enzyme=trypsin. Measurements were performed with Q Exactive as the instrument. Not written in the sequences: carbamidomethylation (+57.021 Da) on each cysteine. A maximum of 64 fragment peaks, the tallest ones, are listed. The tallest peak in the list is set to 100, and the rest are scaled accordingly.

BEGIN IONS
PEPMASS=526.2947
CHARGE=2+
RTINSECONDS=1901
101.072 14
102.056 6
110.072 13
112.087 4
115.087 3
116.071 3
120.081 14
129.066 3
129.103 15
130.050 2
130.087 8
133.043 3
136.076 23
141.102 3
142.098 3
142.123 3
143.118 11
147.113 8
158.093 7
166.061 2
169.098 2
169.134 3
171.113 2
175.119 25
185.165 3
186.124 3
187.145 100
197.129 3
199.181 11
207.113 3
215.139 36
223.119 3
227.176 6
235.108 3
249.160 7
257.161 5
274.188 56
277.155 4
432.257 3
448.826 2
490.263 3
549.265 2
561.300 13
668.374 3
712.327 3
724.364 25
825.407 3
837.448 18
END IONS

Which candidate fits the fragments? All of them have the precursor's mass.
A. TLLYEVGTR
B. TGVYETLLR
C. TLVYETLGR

A
Matches (b and y ions) = 6 for A, 1 for B and 3 for C.

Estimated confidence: 0.99
Fragment annotation:
  187.145 a2
  215.139 b2
  175.119 y1
  724.364 y6
  136.076 imm Y
  837.448 y7
  561.300 y5
  199.181 internal LL-CO
  249.160 internal LY-CO
  158.093 y1-NH3
  227.176 internal LL
  102.056 imm E
  112.087 imm R-NH3
  277.155 internal LY
  432.257 y4
  197.129 b2-H2O